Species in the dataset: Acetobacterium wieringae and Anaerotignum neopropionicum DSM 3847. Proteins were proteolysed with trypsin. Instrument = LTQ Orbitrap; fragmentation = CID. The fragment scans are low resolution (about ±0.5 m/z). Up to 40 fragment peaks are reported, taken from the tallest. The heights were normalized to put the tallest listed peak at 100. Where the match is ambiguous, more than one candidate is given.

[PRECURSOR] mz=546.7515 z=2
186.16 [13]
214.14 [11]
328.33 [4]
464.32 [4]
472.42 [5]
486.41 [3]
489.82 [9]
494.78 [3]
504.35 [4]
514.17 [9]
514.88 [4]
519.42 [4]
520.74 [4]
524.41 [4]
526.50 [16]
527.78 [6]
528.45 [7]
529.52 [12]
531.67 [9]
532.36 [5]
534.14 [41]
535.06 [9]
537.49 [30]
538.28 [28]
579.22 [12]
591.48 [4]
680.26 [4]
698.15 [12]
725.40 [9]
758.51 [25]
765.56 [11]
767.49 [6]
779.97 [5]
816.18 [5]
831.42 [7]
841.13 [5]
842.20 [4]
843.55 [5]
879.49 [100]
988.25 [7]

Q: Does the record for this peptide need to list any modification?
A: No.

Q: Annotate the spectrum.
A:
  464.32 y4
  579.22 y5
  765.56 y6
  879.49 y7
  489.82 y8^2+
  214.14 b2
  328.33 b3
  514.17 b4
  758.51 b6
  186.16 a2
  831.42 a7
  537.49 precursor-18^2+

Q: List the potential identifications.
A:
1. NVNWDETSK | 99%

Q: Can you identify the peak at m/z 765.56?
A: m/z 765.56 is labelled y6, which refers to the last 6 residues (WDETSK), charge 1+.

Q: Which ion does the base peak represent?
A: m/z 879.49 is labelled y7, which refers to the last 7 residues (NWDETSK), charge 1+.

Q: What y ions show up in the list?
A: y4, y5, y6, y7 and y8.